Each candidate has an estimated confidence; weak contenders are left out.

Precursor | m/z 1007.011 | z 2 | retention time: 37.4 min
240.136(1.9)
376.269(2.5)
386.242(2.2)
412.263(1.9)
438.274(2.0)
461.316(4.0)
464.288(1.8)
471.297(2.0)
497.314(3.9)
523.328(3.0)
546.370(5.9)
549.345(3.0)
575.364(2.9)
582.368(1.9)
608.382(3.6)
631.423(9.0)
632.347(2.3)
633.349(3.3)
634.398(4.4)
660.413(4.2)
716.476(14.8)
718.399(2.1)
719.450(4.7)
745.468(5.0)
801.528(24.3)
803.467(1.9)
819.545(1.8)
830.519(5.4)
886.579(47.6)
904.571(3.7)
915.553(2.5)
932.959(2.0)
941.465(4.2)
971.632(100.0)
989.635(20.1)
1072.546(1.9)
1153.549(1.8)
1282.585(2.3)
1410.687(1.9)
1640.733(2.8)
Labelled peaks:
mz,ion
932.959,b16-NH3 2+
941.465,b16 2+
1072.546,y9-NH3
1153.549,b10
1282.585,b11
1640.733,b14
ID: (ac)-AAPEERDLTQEQTEKLL
Est. probability: 0.90
Formula: C85H141N23O33 | Bonds covered: 4 of 16 | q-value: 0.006 | Source protein: FAS-associated factor 2 (FAF2, Q96CS3) | Location: 2-18 | Observed mass: 2012.007 Da | Order not fixed by the main ion series: A1-Q10, Q12-E14, K15-L16

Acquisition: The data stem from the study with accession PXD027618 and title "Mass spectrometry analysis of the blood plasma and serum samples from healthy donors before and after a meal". Source species: Homo sapiens. Sample conditions: material: blood serum; clinical group: healthy; extract: endogenous peptides (below 10 kDa ultrafiltrate, C18 desalted). Digestion protocol: none (no protease). Instrument | Q Exactive HF.